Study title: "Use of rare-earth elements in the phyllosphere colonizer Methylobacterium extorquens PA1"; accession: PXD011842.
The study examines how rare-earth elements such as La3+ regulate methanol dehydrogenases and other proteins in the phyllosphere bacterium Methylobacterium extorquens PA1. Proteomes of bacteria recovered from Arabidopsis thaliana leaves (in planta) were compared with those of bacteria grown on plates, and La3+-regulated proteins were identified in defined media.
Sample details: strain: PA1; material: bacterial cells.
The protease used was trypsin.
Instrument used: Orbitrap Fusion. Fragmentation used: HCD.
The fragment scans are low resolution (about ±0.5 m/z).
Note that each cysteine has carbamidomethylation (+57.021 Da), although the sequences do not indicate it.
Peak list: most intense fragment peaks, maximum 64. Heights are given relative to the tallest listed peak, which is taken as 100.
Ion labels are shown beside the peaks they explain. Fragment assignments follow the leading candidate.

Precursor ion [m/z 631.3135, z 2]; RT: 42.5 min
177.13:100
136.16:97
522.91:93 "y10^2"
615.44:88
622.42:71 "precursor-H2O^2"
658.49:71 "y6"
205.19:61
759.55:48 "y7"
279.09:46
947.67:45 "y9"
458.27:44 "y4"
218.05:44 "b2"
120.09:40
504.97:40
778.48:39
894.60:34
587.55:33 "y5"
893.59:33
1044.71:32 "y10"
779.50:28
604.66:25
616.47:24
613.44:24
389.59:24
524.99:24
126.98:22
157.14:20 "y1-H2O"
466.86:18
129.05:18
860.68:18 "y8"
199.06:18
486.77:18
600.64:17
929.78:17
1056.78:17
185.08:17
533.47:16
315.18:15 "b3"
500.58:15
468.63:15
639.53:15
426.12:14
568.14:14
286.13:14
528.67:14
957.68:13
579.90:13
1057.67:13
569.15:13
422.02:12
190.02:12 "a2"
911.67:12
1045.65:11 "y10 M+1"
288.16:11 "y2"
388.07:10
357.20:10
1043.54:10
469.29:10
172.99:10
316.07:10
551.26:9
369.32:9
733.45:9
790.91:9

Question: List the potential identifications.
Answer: CGPSTTAEGLIR
Posterior probability: 99%

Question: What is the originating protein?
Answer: Phospho-2-dehydro-3-deoxyheptonate aldolase (KEC54_11455, A0AAX3WPV1), residues 292 to 303; the same sequence is also encoded elsewhere (other genes: 2).

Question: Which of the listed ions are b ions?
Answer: b2 and b3.